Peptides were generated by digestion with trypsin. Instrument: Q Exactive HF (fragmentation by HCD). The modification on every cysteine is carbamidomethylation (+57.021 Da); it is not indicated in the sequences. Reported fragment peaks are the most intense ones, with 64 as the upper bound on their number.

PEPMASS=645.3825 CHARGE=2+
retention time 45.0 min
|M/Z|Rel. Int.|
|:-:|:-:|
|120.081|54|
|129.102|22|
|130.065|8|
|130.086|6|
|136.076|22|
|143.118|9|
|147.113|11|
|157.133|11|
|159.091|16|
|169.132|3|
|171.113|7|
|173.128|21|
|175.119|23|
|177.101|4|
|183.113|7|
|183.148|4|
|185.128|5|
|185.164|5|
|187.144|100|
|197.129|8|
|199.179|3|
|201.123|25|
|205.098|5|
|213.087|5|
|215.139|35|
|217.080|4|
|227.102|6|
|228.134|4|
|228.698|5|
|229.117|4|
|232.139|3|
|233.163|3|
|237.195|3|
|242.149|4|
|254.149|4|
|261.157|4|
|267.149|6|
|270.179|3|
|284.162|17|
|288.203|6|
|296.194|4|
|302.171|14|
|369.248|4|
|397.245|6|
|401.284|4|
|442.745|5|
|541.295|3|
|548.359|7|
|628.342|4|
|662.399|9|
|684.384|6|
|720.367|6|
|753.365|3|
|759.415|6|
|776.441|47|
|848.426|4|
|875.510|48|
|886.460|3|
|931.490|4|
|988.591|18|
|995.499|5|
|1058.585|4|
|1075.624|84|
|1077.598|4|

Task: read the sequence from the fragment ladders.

The 2+ precursor at m/z 645.3825 corresponds to a neutral mass of 1288.750 Da.

y ladder as read from the C-terminus, with water plus a proton (19.018) as the base:
y1 175.119: +156.101 = R
y2 288.203: +113.084 = L/I
y3 401.284: +113.081 = L/I
y4 548.359: +147.075 = F
y5 662.399: +114.040 = N
y6 776.441: +114.042 = N
y7 875.510: +99.069 = V
y8 988.591: +113.081 = L/I
y9 1075.624: +87.033 = S
Whole peptide (MH+) minus the last y ion: 214.13 = a gap (could be L/I + T, in either order)

Reading the b ions from the N-terminus, with a proton (1.007) as the start:
b2 215.139: +214.132 = a gap (could be L/I + T, in either order)
b3 302.171: +87.032 = S

So far the sequence reads <214.132>SLVNNFLLR, with masses in place of the unread parts. Mass does not tell L from I, so L stands for either.

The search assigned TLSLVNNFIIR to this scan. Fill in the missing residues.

- TL: calculated 214.132, observed 214.132
Peptide mass: 1288.750 Da (calculated).

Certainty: very high
Ion assignments: y1 +R (175.119), y2 +I (288.203), y3 +I (401.284), y4 +F (548.359), y5 +N (662.399), y6 +N (776.441), y7 +V (875.510), y8 +L (988.591), y9 +S (1075.624), b2 +TL (215.139), b3 +S (302.171), y6-NH3 (759.415), b2-H2O (197.129), b3-H2O (284.162), b4-H2O (397.245), a2 (187.144), int LS-CO (173.128), int LS-H2O (183.113), int LS (201.123), int FI-CO (233.163), int FI (261.157), F immonium (120.081)